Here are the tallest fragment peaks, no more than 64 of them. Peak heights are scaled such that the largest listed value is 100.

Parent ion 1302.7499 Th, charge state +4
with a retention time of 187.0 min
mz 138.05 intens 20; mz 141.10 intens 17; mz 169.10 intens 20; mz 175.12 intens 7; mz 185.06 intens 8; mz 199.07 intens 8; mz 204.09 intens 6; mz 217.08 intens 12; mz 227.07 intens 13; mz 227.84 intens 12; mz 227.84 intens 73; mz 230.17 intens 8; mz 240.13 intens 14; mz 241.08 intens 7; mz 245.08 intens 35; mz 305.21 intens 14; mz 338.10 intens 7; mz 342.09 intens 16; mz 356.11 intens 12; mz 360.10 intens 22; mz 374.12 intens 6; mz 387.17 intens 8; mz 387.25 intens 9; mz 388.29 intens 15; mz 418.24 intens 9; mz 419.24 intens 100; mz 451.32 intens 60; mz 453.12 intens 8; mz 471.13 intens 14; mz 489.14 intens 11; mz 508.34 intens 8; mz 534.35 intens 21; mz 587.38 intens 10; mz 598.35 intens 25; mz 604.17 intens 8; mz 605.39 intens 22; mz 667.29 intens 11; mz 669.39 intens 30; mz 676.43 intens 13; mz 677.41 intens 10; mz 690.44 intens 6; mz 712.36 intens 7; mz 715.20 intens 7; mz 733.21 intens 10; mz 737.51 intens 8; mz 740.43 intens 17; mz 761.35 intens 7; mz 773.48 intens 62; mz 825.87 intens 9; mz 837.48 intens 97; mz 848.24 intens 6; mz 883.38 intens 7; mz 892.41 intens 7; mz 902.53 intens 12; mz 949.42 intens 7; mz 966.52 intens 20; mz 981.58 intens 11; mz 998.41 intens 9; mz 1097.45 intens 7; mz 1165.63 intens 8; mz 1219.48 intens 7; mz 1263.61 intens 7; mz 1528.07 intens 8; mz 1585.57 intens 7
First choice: [TMTpro]-K[TMTpro]EDS[Phospho]DEEEDDDS[Phospho]EEDEEDDEDEDEDEDEIEPAAM[Oxidation]K[TMTpro] (confident, 99%)
Chemical formula: C182[13C]21H308N40[15N]6O106P2S
Calculated monoisotopic mass: 5206.9847 Da
Mass error: -2.7 ppm
Matched intensity: 74%
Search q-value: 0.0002
Source protein: Nucleolin (NCL, P19338)
Residues: 142-176
Species: Homo sapiens
Marked peaks: 141.10 is int(PA-CO) | 169.10 is int(PA) | 217.08 is int(ED-CO) | 227.07 is int(ED-H2O) | 240.13 is int(PAA) | 245.08 is int(ED) | 305.21 is cleaved tag | 342.09 is int(EDD-H2O) | 356.11 is int(DEE-H2O) | 360.10 is int(EDD) | 374.12 is int(DEE) | 387.17 is int(PAAM[Oxidation]) | 387.25 is y(5)-CH4SO^2 | 419.24 is y(5)^2 | 451.32 is y(1) | 489.14 is int(EEDD) | 534.35 is y(2)-CH4SO | 598.35 is y(2) | 605.39 is y(3)-CH4SO | 669.39 is y(3) | 676.43 is y(4)-CH4SO | 712.36 is b(7)-H3PO4^2 | 737.51 is b(1) | 740.43 is y(4) | 761.35 is b(7)^2 | 773.48 is y(5)-CH4SO | 825.87 is b(8)^2 | 837.48 is y(5) | 883.38 is b(9)^2 | 902.53 is y(6)-CH4SO | 949.42 is b(11)-H3PO4^2 | 966.52 is y(6) | 981.58 is b(3) | 998.41 is b(11)^2 | 1097.45 is b(13)-H3PO4^2 | 1165.63 is b(5)-H3PO4 | 1219.48 is b(15)-H3PO4^2 | 1263.61 is b(5) | 1528.07 is b(20)-H3PO4^2 | 1585.57 is b(21)-H3PO4^2

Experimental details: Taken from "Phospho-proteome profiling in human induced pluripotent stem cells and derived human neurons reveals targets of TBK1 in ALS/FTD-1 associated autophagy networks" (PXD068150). The origin of the sample is Homo sapiens. Conditions of this sample: method: TMTpro 18-plex, Orbitrap HCD MS2. Enzymatic digestion was performed using trypsin. How were the ions fragmented? By HCD.